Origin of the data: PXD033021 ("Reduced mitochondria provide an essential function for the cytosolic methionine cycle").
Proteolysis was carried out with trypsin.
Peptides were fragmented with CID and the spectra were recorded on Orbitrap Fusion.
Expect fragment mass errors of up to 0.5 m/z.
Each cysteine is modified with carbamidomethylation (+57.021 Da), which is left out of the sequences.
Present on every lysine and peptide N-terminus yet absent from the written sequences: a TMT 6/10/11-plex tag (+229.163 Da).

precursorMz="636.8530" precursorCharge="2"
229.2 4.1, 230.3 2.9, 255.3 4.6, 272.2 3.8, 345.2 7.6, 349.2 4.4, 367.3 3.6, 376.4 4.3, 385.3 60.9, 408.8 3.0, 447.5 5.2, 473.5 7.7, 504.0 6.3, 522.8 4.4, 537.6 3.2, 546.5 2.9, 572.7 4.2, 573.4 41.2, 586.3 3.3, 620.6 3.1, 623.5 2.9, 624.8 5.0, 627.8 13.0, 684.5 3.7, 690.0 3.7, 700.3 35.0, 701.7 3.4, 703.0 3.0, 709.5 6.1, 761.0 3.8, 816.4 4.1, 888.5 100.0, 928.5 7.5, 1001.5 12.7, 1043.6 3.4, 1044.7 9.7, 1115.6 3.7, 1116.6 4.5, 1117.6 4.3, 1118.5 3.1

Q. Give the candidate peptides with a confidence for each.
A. DLDSLDLPR
Posterior probability: 90%

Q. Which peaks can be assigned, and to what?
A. {"y2-NH3+": 255.3, "y2+": 272.2, "b1+": 345.2, "y3-H2O+": 367.3, "y3+": 385.3, "b3+": 573.4, "p-H2O++": 627.8, "y6+": 700.3, "b6+": 888.5, "y8+": 928.5, "b7+": 1001.5}

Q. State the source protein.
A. NEDD8-conjugating enzyme UBC12 (PAPYR_7499, A0ABQ8UCW9), residues 40 to 48.